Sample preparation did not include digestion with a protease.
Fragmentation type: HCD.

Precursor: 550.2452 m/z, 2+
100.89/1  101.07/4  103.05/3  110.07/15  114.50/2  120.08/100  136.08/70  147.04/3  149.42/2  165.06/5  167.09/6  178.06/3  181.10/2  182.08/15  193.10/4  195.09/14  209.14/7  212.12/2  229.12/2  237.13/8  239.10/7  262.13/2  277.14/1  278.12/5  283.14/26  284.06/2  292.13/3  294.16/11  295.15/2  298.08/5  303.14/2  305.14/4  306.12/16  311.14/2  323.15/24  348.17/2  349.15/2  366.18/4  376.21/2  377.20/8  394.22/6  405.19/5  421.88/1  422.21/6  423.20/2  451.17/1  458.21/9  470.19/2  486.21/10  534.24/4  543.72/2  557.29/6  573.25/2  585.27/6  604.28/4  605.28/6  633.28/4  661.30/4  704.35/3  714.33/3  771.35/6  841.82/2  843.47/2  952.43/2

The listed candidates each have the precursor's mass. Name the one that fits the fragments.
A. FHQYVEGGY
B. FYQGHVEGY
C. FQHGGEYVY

B, FYQGHVEGY. A count of matched b and y ions gives 3 for A, 7 for B and 3 for C.

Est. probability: 0.99
Ion assignments:
182.08,y(1) +Y
239.10,y(2) +G
604.28,y(5) +HVE
661.30,y(6) +G
952.43,y(8) +YQ
311.14,b(2) +FY
633.28,b(5) +QGH
771.35,y(7)-H2O
714.33,b(6)-H2O
283.14,a(2)
167.09,internal-GH-CO
195.09,internal-GH
209.14,internal-HV-CO
229.12,internal-VE
237.13,internal-HV
292.13,internal-YQ
294.16,internal-GHV
323.15,internal-QGH
348.17,internal-HVE-H2O
366.18,internal-HVE
422.21,internal-QGHV
423.20,internal-GHVE
486.21,internal-YQGH
101.07,immonium Q
110.07,immonium H
120.08,immonium F
136.08,immonium Y